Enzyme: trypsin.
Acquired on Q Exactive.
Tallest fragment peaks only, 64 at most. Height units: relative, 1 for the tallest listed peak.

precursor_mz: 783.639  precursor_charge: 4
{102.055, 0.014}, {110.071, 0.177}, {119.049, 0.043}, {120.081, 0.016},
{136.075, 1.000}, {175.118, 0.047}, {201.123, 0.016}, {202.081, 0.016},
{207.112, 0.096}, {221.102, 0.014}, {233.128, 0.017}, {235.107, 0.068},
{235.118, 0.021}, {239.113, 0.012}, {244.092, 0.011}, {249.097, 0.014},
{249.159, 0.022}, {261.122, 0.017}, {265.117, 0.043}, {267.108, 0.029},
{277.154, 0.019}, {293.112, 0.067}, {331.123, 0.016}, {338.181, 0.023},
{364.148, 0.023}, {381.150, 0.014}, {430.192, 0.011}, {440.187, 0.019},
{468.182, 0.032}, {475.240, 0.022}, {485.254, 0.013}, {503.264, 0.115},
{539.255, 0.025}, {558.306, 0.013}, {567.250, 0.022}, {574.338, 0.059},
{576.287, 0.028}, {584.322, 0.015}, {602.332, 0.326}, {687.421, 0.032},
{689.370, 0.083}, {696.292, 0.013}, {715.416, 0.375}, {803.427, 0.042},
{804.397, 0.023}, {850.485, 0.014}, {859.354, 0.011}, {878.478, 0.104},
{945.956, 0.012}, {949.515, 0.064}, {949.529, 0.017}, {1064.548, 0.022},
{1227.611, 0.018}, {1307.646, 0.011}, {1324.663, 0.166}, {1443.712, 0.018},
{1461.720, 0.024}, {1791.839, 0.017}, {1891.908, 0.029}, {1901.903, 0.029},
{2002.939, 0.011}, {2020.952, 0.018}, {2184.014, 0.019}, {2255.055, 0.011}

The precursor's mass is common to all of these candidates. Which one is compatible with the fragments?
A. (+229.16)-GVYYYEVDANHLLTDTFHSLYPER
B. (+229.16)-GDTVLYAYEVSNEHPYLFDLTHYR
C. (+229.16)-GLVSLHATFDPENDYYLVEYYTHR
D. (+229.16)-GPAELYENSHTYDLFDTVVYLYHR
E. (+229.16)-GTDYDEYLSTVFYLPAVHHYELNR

Candidate B, (+229.16)-GDTVLYAYEVSNEHPYLFDLTHYR. b and y ions that find a matching peak: 1 for A, 17 for B, 2 for C, 4 for D and 2 for E.

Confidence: high
Explained peaks:
- immonium Y, 136.075
- b5, 715.416
- b4, 602.332
- immonium H, 110.071
- y10, 1324.663
- b3, 503.264
- b6, 878.478
- YA-CO internal, 207.112
- y5, 689.370
- YA internal, 235.107
- YE internal, 293.112
- b7, 949.515
- a4, 574.338
- y1, 175.118
- YE-CO internal, 265.117
- a5, 687.421
- SNEH internal, 468.182
- EH internal, 267.108
- y4, 576.287
- y11, 1461.720
- y2, 338.181
- y6, 804.397
- AYE internal, 364.148
- y8, 1064.548
- y3, 475.240
- LY-CO internal, 249.159
- HP internal, 235.118
- LY internal, 277.154
- y11-H2O, 1443.712
- y9, 1227.611
- PY internal, 261.122
- y14, 1791.839
- PY-CO internal, 233.128
- SN internal, 202.081
- immonium F, 120.081
- SNE internal, 331.123
- TV internal, 201.123
- b4-H2O, 584.322
- immonium E, 102.055
- TH-H2O internal, 221.102
- EH-H2O internal, 249.097
- NEH internal, 381.150
- a6, 850.485
- b3-H2O, 485.254
- TH internal, 239.113
- y15^2, 945.956
- EVSN internal, 430.192
- y10-NH3, 1307.646
- NE internal, 244.092